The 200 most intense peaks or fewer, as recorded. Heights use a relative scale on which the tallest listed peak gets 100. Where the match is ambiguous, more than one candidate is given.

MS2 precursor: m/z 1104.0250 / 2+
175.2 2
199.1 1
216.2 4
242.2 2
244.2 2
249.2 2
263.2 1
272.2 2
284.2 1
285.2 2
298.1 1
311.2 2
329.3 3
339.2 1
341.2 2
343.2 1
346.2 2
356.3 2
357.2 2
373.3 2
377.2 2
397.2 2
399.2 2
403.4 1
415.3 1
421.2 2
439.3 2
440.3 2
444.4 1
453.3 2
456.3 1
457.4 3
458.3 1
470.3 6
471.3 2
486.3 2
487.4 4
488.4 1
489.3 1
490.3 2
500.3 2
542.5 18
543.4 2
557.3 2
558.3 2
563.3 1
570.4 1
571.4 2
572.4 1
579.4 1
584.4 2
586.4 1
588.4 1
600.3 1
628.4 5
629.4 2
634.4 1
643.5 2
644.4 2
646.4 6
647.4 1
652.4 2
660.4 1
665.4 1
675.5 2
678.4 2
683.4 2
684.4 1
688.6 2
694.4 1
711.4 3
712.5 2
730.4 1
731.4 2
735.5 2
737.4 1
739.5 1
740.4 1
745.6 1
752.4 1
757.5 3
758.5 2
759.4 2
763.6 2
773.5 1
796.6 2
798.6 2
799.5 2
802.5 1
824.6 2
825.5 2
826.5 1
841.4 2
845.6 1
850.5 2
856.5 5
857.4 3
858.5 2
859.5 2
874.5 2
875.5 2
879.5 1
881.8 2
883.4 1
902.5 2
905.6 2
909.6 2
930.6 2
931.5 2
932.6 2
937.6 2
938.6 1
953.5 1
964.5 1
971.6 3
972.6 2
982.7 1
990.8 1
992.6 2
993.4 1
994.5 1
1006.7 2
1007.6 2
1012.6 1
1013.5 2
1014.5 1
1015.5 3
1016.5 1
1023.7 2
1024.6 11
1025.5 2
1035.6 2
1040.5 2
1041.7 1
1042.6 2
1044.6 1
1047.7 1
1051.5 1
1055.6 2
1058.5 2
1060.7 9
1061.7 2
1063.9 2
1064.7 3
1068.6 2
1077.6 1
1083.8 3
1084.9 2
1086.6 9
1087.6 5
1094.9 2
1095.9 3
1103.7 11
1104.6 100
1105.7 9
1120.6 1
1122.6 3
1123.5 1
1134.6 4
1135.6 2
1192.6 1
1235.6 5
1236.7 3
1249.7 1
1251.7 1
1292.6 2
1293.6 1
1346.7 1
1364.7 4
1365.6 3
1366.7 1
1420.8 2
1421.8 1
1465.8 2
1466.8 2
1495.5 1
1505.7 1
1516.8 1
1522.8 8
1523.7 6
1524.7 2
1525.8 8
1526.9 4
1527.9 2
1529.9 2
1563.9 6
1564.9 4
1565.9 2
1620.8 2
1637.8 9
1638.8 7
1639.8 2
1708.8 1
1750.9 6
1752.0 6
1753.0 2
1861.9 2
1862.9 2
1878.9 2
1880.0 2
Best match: NTLQLDGTETYDVEGDLAPR (99%)
Modifications: none
Explained intensity: 22%
Bonds covered: 18 of 19
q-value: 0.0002
Precursor neutral mass: 2206.035 Da
Residues whose order the peaks leave open: N1-T2
Fragment ions:
| m/z | ion |
|---|---|
| 175.2 | y1 |
| 199.1 | b2-NH3 |
| 216.2 | b2 |
| 272.2 | y2 |
| 311.2 | b3-H2O |
| 329.3 | b3 |
| 343.2 | y3 |
| 439.3 | b4-H2O |
| 440.3 | b4-NH3 |
| 456.3 | y4 |
| 457.4 | b4 |
| 570.4 | b5 |
| 571.4 | y5 |
| 628.4 | y6 |
| 629.4 | y6 isotope |
| 739.5 | y7-H2O |
| 740.4 | y7-NH3 |
| 757.5 | y7 |
| 856.5 | y8 |
| 857.4 | y8 isotope |
| 953.5 | y9-H2O |
| 971.6 | y9 |
| 972.6 | b9 |
| 1055.6 | b10-H2O |
| 1134.6 | y10 |
| 1135.6 | y10 isotope |
| 1235.6 | y11 |
| 1346.7 | y12-H2O |
| 1364.7 | y12 |
| 1365.6 | y12 isotope |
| 1465.8 | y13 |
| 1466.8 | y13 isotope |
| 1505.7 | y14-NH3 |
| 1522.8 | y14 |
| 1523.7 | y14 isotope |
| 1620.8 | y15-NH3 |
| 1637.8 | y15 |
| 1638.8 | y15 isotope |
| 1750.9 | y16 |
| 1861.9 | y17-NH3 |
| 1862.9 | y17-NH3 isotope |
| 1878.9 | y17 |
| 1880.0 | y17 isotope |

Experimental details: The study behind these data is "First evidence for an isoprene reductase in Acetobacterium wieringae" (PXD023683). Sample details: organism: enrichment culture (Acetobacterium wieringae and Comamonas sp.); material: cells; medium: H2/bicarbonate minimal medium; treatment: no isoprene; time: 10 days. Proteins were subjected to digestion with trypsin. Tandem mass spectra were obtained on Orbitrap Fusion Lumos by means of HCD fragmentation. Fragment m/z values are accurate only to about 0.5.